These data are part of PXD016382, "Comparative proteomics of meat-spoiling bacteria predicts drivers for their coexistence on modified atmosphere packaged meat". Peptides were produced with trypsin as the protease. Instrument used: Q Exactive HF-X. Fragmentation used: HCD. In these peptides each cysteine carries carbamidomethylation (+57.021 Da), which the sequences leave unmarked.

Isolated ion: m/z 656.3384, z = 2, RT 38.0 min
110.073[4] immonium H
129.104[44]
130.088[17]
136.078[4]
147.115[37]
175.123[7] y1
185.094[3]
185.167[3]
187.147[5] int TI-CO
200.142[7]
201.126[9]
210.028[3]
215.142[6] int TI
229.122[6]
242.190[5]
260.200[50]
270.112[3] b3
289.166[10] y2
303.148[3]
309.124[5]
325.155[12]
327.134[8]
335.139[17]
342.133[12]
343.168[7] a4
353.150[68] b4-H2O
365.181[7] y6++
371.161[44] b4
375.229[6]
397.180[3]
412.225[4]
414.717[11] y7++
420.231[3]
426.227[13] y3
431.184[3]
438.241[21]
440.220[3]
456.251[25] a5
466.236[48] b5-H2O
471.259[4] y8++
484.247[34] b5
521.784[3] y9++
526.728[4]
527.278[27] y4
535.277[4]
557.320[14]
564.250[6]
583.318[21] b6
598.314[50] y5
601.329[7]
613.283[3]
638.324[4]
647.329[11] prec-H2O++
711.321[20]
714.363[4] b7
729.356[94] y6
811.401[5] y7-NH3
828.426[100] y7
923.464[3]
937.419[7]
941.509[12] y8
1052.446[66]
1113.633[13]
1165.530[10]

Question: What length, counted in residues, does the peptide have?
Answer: A total of 12 residues.

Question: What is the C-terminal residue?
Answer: The residue is arginine (R).

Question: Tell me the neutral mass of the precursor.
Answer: In daltons, 1310.662, from (m/z − 1.00728) × 2.

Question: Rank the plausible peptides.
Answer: (-17.03)-QGTTIVMATHNR
Estimated confidence: confident, 99%
Apparently also in the isolation window: YRDEFPEDIK [z=2] - 147.115 y1, 260.200 y2, 375.229 y3, 564.250 b4, 601.329 y5, 711.321 b5, 937.419 b7, 1052.446 b8, 1165.530 b9